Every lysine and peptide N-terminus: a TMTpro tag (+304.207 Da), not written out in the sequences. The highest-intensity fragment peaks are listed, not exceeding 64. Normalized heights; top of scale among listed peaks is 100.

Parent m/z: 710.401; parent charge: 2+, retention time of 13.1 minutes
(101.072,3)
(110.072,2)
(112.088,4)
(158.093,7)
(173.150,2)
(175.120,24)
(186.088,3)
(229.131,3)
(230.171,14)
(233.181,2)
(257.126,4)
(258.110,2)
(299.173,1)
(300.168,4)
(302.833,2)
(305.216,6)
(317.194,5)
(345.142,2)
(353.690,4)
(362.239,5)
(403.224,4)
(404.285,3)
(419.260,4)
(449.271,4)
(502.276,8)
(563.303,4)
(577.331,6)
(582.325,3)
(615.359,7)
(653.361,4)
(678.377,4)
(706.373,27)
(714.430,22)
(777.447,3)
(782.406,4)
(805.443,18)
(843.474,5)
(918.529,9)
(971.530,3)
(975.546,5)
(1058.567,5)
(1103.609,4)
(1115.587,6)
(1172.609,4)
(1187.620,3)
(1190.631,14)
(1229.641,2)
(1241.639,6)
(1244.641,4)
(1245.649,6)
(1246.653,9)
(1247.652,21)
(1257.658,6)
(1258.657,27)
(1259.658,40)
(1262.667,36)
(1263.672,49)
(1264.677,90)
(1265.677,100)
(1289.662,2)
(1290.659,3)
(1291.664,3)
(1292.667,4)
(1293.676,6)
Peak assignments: 175.120 y1, 317.194 y3, 502.276 y5, 615.359 y6, 714.430 y7, 843.474 y8, 971.530 y9, 1058.567 y10, 362.239 b1, 449.271 b2, 577.331 b3, 706.373 b4, 805.443 b5, 918.529 b6, 975.546 b7, 1103.609 b8, 158.093 y1-17, 229.131 y2-17, 300.168 y3-17, 678.377 a4, 777.447 a5, 257.126 internal-GQA, 299.173 internal-LGQ, 345.142 internal-SQE, 101.072 imm Q, 112.088 imm R-17, 305.216 intact tag
Candidate sequences:
1. GSQEVLGQAAR | secure
Calculated monoisotopic mass: 1418.7802 Da | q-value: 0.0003 | Protein's organism: Mus musculus | Observed mass: 1418.787 Da | Residues the ladder does not order: none

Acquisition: The analysed material came from Mus musculus. Enzyme used for proteolysis: trypsin. Spectra from Q Exactive HF, fragmentation method HCD.